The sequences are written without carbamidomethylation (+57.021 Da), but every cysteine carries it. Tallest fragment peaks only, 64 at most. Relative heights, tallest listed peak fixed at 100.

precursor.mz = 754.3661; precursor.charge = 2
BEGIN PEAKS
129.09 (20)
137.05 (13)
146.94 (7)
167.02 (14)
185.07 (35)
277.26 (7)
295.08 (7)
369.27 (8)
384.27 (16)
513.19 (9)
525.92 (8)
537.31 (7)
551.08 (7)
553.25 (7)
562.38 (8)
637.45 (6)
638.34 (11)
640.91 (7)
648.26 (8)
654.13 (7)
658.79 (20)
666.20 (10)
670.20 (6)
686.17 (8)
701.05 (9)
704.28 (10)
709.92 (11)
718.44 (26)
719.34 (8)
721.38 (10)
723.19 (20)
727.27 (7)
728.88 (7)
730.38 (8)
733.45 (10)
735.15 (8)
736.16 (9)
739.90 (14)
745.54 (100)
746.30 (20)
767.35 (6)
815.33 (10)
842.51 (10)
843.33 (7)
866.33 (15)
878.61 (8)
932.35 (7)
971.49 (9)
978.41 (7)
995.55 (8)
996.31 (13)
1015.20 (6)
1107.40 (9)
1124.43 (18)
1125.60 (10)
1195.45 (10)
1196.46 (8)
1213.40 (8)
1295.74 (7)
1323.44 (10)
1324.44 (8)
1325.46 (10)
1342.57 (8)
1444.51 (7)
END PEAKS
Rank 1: R(+10)QLEEAEEEAQR(+10)
P(correct): 99%
Alternatives: none in contention
Modifications: a heavy SILAC label on R1 and a heavy SILAC label on R12
Calculated monoisotopic mass: 1506.7177 Da
Precursor error: -0.1 ppm
Intensity explained: 43%
Taxon: Homo sapiens
Stretches of unproven order: R1-Q2, L3-E4
Identified fragments:
BEGIN PEAKS
129.09 (20) <unknown>
137.05 (13) <unknown>
146.94 (7) <unknown>
167.02 (14) <y1-H2O>
185.07 (35) <y1>
277.26 (7) <unknown>
295.08 (7) <unknown>
369.27 (8) <b6^2+>
384.27 (16) <y3>
513.19 (9) <y4>
525.92 (8) <unknown>
537.31 (7) <b4>
551.08 (7) <unknown>
553.25 (7) <unknown>
562.38 (8) <unknown>
637.45 (6) <unknown>
638.34 (11) <a5>
640.91 (7) <unknown>
648.26 (8) <b5-H2O>
654.13 (7) <unknown>
658.79 (20) <unknown>
666.20 (10) <b5>
670.20 (6) <unknown>
686.17 (8) <unknown>
701.05 (9) <unknown>
704.28 (10) <unknown>
709.92 (11) <unknown>
718.44 (26) <unknown>
719.34 (8) <unknown>
721.38 (10) <unknown>
723.19 (20) <unknown>
727.27 (7) <unknown>
728.88 (7) <unknown>
730.38 (8) <unknown>
733.45 (10) <unknown>
735.15 (8) <unknown>
736.16 (9) <unknown>
739.90 (14) <unknown>
745.54 (100) <precursor-H2O^2+>
746.30 (20) <unknown>
767.35 (6) <unknown>
815.33 (10) <unknown>
842.51 (10) <y7>
843.33 (7) <unknown>
866.33 (15) <b7>
878.61 (8) <unknown>
932.35 (7) <unknown>
971.49 (9) <y8>
978.41 (7) <b8-NH3>
995.55 (8) <unknown>
996.31 (13) <unknown>
1015.20 (6) <unknown>
1107.40 (9) <b9-NH3>
1124.43 (18) <b9>
1125.60 (10) <b9 M+1>
1195.45 (10) <b10>
1196.46 (8) <unknown>
1213.40 (8) <y10>
1295.74 (7) <unknown>
1323.44 (10) <b11>
1324.44 (8) <unknown>
1325.46 (10) <unknown>
1342.57 (8) <unknown>
1444.51 (7) <unknown>
END PEAKS

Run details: The sample was taken from Homo sapiens. Instrument used: Orbitrap Fusion. Fragment m/z values are accurate only to about 0.5.